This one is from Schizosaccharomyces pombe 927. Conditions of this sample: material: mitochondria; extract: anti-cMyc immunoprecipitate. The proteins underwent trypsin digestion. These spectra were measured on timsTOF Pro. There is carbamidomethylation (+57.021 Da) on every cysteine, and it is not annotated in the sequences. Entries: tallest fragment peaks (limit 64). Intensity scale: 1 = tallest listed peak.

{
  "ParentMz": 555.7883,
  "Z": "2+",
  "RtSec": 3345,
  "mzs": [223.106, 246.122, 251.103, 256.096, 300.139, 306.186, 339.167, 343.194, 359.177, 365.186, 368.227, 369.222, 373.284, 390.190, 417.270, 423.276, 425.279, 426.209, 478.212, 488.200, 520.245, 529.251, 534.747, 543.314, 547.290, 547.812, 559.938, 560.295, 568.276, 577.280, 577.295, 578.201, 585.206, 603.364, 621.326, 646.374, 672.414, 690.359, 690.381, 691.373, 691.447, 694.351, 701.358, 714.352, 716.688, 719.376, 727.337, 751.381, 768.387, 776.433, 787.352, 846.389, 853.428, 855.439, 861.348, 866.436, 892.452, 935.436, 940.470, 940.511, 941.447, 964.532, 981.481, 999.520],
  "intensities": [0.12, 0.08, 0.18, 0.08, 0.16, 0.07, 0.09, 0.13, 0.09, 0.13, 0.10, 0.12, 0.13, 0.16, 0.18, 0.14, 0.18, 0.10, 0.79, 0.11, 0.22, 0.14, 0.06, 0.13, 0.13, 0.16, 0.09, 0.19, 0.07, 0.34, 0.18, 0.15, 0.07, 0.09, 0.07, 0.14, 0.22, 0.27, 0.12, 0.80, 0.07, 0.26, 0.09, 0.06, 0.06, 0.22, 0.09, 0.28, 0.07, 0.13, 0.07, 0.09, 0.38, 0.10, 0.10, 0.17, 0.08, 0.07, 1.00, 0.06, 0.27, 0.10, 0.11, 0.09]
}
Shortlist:
#1 GISYIVDDTK: near certain, 99%
Modifications: none | Error: +1.4 ppm | Cleavages seen: 5 of 9 | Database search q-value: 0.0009 | From protein: Probable tRNA-splicing endonuclease subunit sen34 (sen34, O60156) | Protein positions: 68-77 | Taxon: Schizosaccharomyces pombe
Identified fragments:
m/z 478.212: y4
m/z 577.280: y5
m/z 690.359: y6
m/z 853.428: y7
m/z 940.470: y8